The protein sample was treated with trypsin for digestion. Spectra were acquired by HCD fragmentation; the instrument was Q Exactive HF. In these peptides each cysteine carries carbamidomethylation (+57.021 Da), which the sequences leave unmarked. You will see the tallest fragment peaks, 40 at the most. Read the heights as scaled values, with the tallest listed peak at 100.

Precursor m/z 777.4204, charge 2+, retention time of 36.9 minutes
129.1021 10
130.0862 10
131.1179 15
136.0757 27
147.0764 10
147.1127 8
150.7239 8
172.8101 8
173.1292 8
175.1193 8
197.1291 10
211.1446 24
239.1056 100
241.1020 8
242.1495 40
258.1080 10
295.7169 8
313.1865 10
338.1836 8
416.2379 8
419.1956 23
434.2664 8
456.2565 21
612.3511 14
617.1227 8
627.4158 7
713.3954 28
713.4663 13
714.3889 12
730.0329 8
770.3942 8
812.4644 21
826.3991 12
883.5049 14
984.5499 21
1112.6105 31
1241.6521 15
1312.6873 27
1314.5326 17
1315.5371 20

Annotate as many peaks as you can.
y1 +R 175.1193, y4 +PSP 456.2565, y6 +GV 612.3511, y7 +T 713.3954, y8 +V 812.4644, y9 +A 883.5049, y10 +T 984.5499, y12 +GA 1112.6105, y13 +E 1241.6521, y14 +A 1312.6873, b2 +LQ 242.1495, b3 +A 313.1865, int(AEG) 258.1080

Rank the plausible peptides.
#1 LQAEGATAVTGVPSPR, 99%